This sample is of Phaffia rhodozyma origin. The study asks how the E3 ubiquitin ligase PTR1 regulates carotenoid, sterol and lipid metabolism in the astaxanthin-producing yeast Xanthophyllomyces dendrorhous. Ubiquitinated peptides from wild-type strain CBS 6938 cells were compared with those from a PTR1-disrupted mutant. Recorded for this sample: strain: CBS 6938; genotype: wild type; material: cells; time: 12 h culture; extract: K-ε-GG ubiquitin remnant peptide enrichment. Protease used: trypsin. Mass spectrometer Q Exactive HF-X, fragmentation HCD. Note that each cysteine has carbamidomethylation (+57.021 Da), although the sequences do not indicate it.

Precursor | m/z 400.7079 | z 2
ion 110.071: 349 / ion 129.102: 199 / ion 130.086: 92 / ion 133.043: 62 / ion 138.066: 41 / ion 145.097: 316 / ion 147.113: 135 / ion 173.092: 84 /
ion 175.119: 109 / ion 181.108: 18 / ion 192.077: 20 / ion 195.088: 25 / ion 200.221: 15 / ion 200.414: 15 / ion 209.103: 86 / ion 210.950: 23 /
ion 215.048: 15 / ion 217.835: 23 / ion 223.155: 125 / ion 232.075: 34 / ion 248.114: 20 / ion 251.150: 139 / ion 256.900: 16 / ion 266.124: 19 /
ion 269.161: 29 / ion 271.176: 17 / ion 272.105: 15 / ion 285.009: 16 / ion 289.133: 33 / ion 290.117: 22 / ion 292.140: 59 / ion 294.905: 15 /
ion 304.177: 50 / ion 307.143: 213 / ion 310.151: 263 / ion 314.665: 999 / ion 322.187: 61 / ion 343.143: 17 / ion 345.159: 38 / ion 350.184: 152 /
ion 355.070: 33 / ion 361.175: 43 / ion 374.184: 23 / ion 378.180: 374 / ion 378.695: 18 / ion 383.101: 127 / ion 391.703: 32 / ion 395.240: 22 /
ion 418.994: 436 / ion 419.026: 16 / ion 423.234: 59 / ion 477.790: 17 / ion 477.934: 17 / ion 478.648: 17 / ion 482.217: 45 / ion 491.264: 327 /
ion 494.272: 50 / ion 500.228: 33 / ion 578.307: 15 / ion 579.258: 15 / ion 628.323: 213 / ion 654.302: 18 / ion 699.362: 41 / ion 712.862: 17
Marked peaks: {"147.113": "y1", "307.143": "y2", "378.180": "y3", "491.264": "y4", "628.323": "y5", "314.665": "y5^2+", "699.362": "y6", "350.184": "y6^2+", "173.092": "b2", "310.151": "b3", "423.234": "b4", "494.272": "b5", "654.302": "b6", "129.102": "y1-H2O", "130.086": "y1-NH3", "289.133": "y2-H2O", "290.117": "y2-NH3", "292.140": "b3-H2O", "145.097": "a2", "395.240": "a4", "391.703": "precursor-H2O^2+", "181.108": "internal AH-CO", "209.103": "internal AH", "223.155": "internal HI-CO", "232.075": "internal AC", "251.150": "internal HI", "322.187": "internal AHI", "345.159": "internal IAC", "482.217": "internal HIAC", "110.071": "immonium H", "133.043": "immonium C(cam)"}
Rank 1: TAHIACK
Probability: 0.99
Alternative assignments: -
Share of listed intensity explained: 78%
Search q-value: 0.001
Measured neutral mass: 799.401 Da
Peptide ends: one end was not made by the enzyme